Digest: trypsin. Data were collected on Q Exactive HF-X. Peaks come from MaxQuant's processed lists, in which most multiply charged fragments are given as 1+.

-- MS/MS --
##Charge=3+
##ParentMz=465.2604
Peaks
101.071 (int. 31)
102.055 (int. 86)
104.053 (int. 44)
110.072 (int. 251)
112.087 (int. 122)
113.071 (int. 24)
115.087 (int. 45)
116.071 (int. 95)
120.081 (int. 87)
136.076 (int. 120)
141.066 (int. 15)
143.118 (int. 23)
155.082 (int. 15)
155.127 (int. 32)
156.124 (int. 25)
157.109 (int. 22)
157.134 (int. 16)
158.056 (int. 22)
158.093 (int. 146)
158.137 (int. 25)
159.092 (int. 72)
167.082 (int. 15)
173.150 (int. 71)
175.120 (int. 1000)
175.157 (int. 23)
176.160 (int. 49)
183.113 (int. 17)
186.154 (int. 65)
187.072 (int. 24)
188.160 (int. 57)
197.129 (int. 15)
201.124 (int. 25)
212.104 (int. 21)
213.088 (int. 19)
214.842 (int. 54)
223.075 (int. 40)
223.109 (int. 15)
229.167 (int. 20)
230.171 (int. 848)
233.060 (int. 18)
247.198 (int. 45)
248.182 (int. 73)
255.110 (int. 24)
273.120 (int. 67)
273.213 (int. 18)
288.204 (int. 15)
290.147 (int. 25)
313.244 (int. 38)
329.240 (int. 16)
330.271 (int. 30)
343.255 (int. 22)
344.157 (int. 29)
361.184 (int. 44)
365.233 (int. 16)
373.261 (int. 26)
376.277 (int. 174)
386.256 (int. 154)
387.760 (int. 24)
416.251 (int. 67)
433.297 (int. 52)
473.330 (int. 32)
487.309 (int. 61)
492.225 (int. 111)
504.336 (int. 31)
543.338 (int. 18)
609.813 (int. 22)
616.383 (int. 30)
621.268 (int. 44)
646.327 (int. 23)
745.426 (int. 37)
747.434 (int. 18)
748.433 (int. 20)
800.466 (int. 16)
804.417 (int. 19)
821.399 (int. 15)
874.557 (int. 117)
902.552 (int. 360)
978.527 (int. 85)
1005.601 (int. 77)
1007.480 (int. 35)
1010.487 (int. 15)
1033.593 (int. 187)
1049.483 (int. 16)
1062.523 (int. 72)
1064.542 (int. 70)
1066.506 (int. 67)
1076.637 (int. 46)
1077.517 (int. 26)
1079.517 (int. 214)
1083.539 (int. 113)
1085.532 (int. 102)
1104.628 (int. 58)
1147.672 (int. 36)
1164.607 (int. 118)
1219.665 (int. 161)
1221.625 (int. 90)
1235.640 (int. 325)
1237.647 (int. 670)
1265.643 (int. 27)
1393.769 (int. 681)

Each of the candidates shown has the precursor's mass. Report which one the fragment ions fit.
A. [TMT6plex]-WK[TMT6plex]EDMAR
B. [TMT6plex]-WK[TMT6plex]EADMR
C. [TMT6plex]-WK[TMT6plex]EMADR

Option C. Matching b and y ions: 7 for A, 7 for B and 11 for C.

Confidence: near certain, 99%
Fragment annotation: 102.055 -> immonium E, 104.053 -> immonium M, 112.087 -> immonium R-NH3, 157.109 -> y1-H2O, 158.093 -> y1-NH3, 159.092 -> immonium W, 175.120 -> y1, 230.171 -> intact tag, 273.120 -> y2-NH3, 290.147 -> y2, 344.157 -> y3-NH3, 361.184 -> y3, 416.251 -> b1, 492.225 -> y4, 621.268 -> y5, 874.557 -> a3, 902.552 -> b3, 978.527 -> y6, 1005.601 -> a4, 1033.593 -> b4, 1076.637 -> a5, 1104.628 -> b5, 1219.665 -> b6, 1393.769 -> parent